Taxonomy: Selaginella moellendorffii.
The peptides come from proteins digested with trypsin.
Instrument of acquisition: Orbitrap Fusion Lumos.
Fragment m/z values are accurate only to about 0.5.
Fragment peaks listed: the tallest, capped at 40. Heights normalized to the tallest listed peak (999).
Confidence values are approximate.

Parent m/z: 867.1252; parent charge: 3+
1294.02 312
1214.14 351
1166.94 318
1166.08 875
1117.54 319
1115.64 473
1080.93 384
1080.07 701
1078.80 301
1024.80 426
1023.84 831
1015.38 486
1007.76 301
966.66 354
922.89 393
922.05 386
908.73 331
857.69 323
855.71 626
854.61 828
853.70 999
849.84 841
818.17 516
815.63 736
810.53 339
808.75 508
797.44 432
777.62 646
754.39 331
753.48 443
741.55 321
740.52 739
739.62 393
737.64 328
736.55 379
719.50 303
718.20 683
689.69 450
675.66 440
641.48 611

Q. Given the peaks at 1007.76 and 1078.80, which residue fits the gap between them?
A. The gap amounts to 71.04; the matching residue is alanine (A) at residue mass 71.04.

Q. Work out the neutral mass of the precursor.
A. With 1.00728 as the proton mass, (m/z − 1.00728) × 3 = 2598.354 Da.

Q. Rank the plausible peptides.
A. GVITAEDAHIAVEAGAAGIIVSNHGAR
Est. probability: 0.99

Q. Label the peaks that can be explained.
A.
641.48	y6
740.52	y7
853.70	y8
966.66	y9
1294.02	y14
1015.38	y21 2+
1007.76	b10
1078.80	b11
689.69	b14 2+
718.20	b15 2+
753.48	b16 2+
1023.84	y10 or b22 2+
1166.08	y24 2+ or y12
741.55	y7 isotope